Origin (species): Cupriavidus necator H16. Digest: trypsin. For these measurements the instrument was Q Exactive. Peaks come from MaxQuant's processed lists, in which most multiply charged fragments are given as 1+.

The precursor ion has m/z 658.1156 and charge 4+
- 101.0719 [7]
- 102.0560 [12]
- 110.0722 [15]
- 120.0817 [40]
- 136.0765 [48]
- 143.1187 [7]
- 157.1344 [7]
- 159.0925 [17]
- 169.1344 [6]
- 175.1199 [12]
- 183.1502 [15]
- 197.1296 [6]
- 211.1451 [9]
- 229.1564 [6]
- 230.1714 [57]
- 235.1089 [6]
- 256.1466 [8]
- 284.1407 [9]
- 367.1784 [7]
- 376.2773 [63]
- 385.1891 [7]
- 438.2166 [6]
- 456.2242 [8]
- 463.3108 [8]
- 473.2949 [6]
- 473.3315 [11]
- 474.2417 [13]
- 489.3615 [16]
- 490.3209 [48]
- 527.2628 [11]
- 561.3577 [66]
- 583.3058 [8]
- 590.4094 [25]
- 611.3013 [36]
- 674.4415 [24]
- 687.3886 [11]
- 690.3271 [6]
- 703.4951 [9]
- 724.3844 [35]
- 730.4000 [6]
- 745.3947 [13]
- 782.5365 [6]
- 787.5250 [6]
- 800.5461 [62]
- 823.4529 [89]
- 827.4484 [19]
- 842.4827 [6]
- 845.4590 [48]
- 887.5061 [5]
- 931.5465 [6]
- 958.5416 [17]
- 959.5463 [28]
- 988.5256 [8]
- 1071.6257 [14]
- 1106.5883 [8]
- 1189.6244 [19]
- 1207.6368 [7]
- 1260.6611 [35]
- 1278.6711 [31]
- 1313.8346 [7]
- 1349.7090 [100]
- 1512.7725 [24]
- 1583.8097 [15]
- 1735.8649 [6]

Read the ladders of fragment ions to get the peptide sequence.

From precursor m/z 658.1156 and charge 4+, the neutral mass comes to 2628.433 Da.

y ladder (C-terminus first), start = water + proton (19.018):
y1 376.2773: +357.2595 = K(+229.16)
y2 490.3209: +114.0436 = N
y3 561.3577: +71.0368 = A
y4 674.4415: +113.0838 = L/I
y5 787.5250: +113.0835 = L/I
Mass difference, last y ion to MH+: 1841.92 = an unread stretch

b series, reading in from the N-terminus, initial value a proton (1.007):
b2 474.2417: +473.2344 = tentatively D + E, or M(+15.99) + P, after taking off the terminal +229.16, order unknown
b3 611.3013: +137.0596 = H
b4 724.3844: +113.0831 = L/I
b5 823.4529: +99.0685 = V
b7 1106.5883: +283.1354 = tentatively P + W, order unknown
b8 1207.6368: +101.0485 = T
b9 1278.6711: +71.0343 = A
b10 1349.7090: +71.0379 = A
b11 1512.7725: +163.0635 = Y
b12 1583.8097: +71.0372 = A

Joining the ladders at b 1583.8097 and y 787.5250: 259.11 = tentatively C(+57.02) + V, or M + Q, order unknown

So far the sequence reads (473.2344 Da)HLV(283.1354 Da)TAAYA(259.11 Da)LLANK[+229.1629], with masses in place of the unread parts. L stands for leucine or isoleucine, which have the same mass.

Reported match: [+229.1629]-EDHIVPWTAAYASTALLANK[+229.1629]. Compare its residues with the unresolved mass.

Gap 473.2344 -> [+229.1629]-ED (473.232)
Gap 283.1354 -> PW (283.132)
Gap 259.11 -> STA (259.117)
Peptide mass: 2628.432 Da (calculated).

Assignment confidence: 99%
Peak annotations:
y1+: 376.2773
y2+: 490.3209
y3+: 561.3577
y4+: 674.4415
y5+: 787.5250
b2+: 474.2417
b3+: 611.3013
b4+: 724.3844
b5+: 823.4529
b7+: 1106.5883
b8+: 1207.6368
b9+: 1278.6711
b10+: 1349.7090
b11+: 1512.7725
b12+: 1583.8097
y2-NH3+: 473.2949
b8-H2O+: 1189.6244
b9-H2O+: 1260.6611
a3+: 583.3058
int(VP-CO): 169.1344
int(VP): 197.1296
int(AY): 235.1089
int(PW-CO): 256.1466
int(PW): 284.1407
int(PWT-H2O): 367.1784
int(PWT): 385.1891
int(PWTA): 456.2242
int(PWTAA): 527.2628
int(PWTAAY): 690.3271
Imm-E: 102.0560
Imm-H: 110.0722
Imm-Y: 136.0765
Imm-W: 159.0925
cleaved tag: 230.1714